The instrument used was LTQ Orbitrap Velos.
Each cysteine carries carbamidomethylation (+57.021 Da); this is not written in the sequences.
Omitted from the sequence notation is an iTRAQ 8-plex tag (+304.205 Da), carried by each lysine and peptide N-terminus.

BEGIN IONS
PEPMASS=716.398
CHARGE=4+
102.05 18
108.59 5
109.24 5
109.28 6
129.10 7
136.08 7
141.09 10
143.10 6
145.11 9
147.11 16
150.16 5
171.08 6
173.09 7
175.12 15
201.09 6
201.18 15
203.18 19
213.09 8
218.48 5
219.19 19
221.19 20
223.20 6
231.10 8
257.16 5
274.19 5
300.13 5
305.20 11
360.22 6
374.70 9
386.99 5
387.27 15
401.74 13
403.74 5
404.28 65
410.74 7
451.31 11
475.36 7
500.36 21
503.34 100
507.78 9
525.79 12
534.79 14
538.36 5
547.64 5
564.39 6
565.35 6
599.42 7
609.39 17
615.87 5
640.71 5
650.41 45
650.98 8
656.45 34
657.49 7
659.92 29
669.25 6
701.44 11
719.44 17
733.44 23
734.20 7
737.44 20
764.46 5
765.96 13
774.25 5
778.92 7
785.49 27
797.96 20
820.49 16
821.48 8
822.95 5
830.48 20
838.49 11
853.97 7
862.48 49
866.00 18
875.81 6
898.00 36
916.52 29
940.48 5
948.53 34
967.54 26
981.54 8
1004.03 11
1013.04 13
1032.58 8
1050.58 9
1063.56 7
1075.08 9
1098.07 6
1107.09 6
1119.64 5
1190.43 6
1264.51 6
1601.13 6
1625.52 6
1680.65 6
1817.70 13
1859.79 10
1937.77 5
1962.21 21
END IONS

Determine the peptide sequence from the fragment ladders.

The 4+ precursor ion, m/z 716.398, has neutral mass 2861.563 Da.

Beginning at water plus a proton (19.018), read the y ions from the C-terminus:
y1 175.12: +156.10 = R
y2 274.19: +99.07 = V
y3 387.27: +113.08 = L/I
y4 500.36: +113.09 = L/I
y5 599.42: +99.06 = V
y6 656.45: +57.03 = G
y7 785.49: +129.04 = E
Difference between MH+ and the last y ion: 2077.08 = a gap that this step does not resolve

b series, N-terminal residue first, counted from a proton (1.007):
b1 404.28: +403.27 = V with the terminal +304.21
b2 503.34: +99.06 = V
b3 650.41: +147.07 = F
b4 737.44: +87.03 = S
b5 838.49: +101.05 = T
b6 967.54: +129.05 = E

Joining the ladders at b 967.54 and y 785.49: 1110.55 = a gap that this step does not resolve

That gives VVFSTE(1110.55 Da)EGVLLVR; these steps do not settle the rest. L stands for leucine or isoleucine, which have the same mass.

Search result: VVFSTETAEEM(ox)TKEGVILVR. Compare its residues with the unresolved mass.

The gap of 1110.55 is TAEEM(ox)TK(itraq8), calculated 1110.553.
The whole peptide comes to 2861.567 Da, against 2861.563 measured.

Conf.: 0.99
Assignments:
ion	m/z
immonium E	102.05
int(TA)	173.09
y1	175.12
int(AE)	201.09
int(TE-H2O)	213.09
int(TE)	231.10
y2-NH3	257.16
y2	274.19
y3	387.27
b1	404.28
a2	475.36
y4	500.36
b2	503.34
y5	599.42
y8++	609.39
b3	650.41
y6	656.45
y9++	659.92
y10-CH4SO++	701.44
b4-H2O	719.44
y10++	733.44
b4	737.44
y11-CH4SO++	765.96
y7	785.49
y11++	797.96
b5-H2O	820.49
b5-H2O 13C	821.48
y12-CH4SO++	830.48
b5	838.49
y12-NH3++	853.97
y12++	862.48
y13-CH4SO++	866.00
y13++	898.00
y14-CH4SO++	916.52
y14++	948.53
b6	967.54
y15-H2O++	1004.03
y15++	1013.04
b7-H2O	1050.58
y16++	1063.56
y17-CH4SO++	1075.08
y17-H2O++	1098.07
y17++	1107.09